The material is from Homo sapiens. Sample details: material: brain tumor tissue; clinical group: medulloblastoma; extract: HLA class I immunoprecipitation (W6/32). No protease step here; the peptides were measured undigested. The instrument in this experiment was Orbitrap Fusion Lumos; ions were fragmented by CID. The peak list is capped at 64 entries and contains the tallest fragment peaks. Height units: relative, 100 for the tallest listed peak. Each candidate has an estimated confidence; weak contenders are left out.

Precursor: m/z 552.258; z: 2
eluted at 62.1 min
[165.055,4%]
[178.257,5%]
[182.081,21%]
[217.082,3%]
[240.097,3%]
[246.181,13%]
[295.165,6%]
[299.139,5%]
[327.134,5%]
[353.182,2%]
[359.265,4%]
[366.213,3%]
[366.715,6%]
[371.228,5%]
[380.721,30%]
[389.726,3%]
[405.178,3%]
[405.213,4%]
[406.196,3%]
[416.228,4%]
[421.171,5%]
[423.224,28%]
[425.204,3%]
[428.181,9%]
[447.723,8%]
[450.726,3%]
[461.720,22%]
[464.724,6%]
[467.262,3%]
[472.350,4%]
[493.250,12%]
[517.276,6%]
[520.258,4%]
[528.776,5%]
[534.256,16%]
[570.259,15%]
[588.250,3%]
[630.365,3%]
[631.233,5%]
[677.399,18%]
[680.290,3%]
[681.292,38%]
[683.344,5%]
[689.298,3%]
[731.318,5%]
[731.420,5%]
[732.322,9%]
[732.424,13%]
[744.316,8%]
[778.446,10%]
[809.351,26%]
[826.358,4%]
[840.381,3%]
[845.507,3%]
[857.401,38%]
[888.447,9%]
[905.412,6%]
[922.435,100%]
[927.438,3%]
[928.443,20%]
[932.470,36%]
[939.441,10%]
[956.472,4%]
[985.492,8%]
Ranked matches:
  YEQLM[Oxidation]QLY, probability 0.99
Calculated monoisotopic mass: 1102.5005 Da; Intensity explained: 41%; Backbone bonds with an ion: 5 of 7; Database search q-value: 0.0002; Neutral mass: 1102.501 Da
Peak assignments:
y1	182.081
y2	295.165
y3-H2O	405.213
y3-NH3	406.196
b3	421.171
y3	423.224
parent-CH4SO 2+	520.258
b4	534.256
y4	570.259
b5	681.292
y5	683.344
b6	809.351
b7-NH3	905.412
b7	922.435
Apparently also in the isolation window: YYTPITPHL/2 at m/z 552.79, with b2 327.134, y3 366.213, b3 428.181, y4 467.262, y6 677.399, y7 778.446